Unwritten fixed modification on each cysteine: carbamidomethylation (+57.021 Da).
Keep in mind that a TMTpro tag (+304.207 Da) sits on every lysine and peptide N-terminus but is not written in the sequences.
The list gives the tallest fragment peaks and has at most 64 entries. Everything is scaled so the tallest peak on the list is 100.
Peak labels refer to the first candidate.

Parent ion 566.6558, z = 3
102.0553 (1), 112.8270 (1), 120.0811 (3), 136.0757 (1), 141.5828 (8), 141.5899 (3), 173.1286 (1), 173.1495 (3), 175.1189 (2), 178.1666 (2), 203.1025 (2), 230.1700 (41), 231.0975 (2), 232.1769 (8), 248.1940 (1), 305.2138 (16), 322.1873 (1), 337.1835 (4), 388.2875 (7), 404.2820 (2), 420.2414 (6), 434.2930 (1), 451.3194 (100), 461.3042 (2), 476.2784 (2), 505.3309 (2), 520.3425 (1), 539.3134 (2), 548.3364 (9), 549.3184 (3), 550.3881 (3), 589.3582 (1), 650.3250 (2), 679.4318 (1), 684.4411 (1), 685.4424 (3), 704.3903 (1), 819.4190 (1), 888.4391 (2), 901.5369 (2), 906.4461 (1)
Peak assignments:
102.0553 immonium E
305.2138 tag ion
434.2930 y1-NH3
451.3194 y1
476.2784 b2
550.3881 y2
589.3582 b3
679.4318 y3
704.3903 b4
819.4190 b5
888.4391 b6-H2O
906.4461 b6
Best candidate: GNLDDSLEVK [almost certain, 99%]
Calculated mass: 1696.9493 Da | Precursor error: -2.2 ppm | Share of listed intensity explained: 51% | Bonds covered: 8 of 9 | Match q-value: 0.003 | Residues the ladder does not order: G1-N2

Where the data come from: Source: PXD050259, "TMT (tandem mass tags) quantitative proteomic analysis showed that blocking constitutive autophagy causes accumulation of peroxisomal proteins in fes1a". The analysed material came from Arabidopsis thaliana. Experimental condition: material: seedlings; medium: MS solid medium. Enzyme: trypsin. Recorded with HCD fragmentation (instrument: Q Exactive HF).